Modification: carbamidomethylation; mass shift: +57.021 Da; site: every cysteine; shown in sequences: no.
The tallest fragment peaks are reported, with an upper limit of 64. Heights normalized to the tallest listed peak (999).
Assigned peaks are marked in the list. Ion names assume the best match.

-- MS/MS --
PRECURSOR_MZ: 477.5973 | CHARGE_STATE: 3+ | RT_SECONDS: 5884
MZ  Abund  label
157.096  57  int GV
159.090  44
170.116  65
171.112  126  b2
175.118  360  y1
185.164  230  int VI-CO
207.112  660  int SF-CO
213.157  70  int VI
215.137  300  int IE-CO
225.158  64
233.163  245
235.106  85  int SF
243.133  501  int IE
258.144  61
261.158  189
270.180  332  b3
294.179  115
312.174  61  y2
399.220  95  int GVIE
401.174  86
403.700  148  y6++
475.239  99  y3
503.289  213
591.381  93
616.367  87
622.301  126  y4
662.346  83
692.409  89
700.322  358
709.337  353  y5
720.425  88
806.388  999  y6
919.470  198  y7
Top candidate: LGVIEIPSFYHR
Conf.: almost certain, 99%
Alternative assignments: nothing close
Modifications: none
Error: -1.2 ppm
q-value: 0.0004
Measured neutral mass: 1429.770 Da
Residues whose order the peaks leave open: L1-G2, I4-E5

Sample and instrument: Digestion was done with trypsin. These spectra were measured on Q Exactive.